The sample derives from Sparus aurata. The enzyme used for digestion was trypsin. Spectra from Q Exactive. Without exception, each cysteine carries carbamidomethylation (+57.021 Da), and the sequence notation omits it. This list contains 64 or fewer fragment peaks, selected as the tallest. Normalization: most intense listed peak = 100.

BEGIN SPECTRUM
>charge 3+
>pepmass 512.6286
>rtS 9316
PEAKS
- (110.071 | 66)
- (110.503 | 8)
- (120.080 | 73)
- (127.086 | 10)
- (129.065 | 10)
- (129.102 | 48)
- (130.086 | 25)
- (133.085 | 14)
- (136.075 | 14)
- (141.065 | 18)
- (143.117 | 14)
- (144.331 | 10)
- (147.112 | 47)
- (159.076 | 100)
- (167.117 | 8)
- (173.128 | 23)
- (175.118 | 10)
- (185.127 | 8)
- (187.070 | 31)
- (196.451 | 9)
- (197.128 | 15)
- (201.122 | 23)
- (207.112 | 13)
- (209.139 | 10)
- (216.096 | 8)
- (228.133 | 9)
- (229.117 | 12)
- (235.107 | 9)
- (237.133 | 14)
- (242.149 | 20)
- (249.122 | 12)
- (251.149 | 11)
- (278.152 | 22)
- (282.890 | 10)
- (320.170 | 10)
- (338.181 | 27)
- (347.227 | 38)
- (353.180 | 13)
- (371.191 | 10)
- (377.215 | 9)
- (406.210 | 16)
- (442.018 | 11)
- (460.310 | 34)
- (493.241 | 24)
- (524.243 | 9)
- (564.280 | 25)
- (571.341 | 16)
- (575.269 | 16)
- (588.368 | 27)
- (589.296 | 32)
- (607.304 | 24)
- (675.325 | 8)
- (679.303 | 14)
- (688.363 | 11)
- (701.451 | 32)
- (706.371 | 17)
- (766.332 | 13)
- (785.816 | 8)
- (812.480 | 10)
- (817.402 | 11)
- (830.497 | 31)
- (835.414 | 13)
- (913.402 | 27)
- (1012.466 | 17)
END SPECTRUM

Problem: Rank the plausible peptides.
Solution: KFTETVELQISLK (99%)

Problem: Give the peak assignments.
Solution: 147.112 (y1+); 347.227 (y3+); 460.310 (y4+); 588.368 (y5+); 701.451 (y6+); 830.497 (y7+); 377.215 (b3+); 607.304 (b5+); 706.371 (b6+); 835.414 (b7+); 129.102 (y1-H2O+); 130.086 (y1-NH3+); 571.341 (y5-NH3+); 812.480 (y7-H2O+); 589.296 (b5-H2O+); 688.363 (b6-H2O+); 817.402 (b7-H2O+); 353.180 (int ELQ-H2O); 371.191 (int ELQ); 120.080 (immonium F)